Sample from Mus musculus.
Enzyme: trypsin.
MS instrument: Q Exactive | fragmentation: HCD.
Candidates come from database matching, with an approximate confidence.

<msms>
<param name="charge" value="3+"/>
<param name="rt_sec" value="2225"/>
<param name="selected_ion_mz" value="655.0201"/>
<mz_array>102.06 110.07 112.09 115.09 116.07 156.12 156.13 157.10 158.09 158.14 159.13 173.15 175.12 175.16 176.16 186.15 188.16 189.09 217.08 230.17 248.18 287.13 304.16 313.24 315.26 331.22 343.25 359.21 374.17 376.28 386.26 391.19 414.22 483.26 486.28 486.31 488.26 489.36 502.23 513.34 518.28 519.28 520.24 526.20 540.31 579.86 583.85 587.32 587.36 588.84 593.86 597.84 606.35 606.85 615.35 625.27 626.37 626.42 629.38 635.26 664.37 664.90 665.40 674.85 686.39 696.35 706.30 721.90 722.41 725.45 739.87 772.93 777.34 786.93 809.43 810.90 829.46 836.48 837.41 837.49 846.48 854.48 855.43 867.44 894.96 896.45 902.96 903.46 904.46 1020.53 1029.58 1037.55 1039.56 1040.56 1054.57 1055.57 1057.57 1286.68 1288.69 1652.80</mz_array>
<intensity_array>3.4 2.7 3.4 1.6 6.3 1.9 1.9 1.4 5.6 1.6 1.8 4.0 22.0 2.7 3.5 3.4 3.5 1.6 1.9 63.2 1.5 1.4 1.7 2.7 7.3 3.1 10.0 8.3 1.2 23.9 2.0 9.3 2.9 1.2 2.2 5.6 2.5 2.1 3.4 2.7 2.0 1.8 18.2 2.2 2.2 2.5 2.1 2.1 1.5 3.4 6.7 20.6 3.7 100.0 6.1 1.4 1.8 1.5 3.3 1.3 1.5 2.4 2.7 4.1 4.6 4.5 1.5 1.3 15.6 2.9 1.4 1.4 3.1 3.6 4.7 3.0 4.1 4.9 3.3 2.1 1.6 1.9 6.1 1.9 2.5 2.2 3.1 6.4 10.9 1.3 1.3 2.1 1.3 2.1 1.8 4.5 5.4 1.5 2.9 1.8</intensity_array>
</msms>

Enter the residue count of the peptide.
Length: 13 residues.

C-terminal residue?
It is arginine (R).

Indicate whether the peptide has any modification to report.
Yes, the peptide has a TMT 6/10/11-plex tag on the N-terminus, methylation on E2, methylation on E5 and a TMT 6/10/11-plex tag on K6.

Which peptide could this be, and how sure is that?
[TMT6plex]-LE[Methyl]EAE[Methyl]K[TMT6plex]AADESER - 90%

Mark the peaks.
102.06 immonium E | 112.09 immonium R-NH3 | 158.09 y1-NH3 | 175.12 y1 | 230.17 cleaved tag | 287.13 y2-NH3 | 304.16 y2 | 315.26 a1 | 343.25 b1 | 374.17 y3-NH3 | 391.19 y3 | 486.31 b2 | 502.23 y4-H2O | 520.24 y4 | 587.36 a3 | 593.86 b6^2 | 615.35 b3 | 629.38 b7^2 | 635.26 y5 | 664.90 b8^2 | 665.40 b8^2 isotope | 674.85 y10^2 | 686.39 b4 | 706.30 y6 | 722.41 b9^2 | 777.34 y7 | 786.93 b10^2 | 810.90 y12^2 | 829.46 b5

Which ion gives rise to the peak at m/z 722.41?
m/z 722.41 is due to b9^2, that is, the first 9 residues (LEEAEKAAD), charge 2+.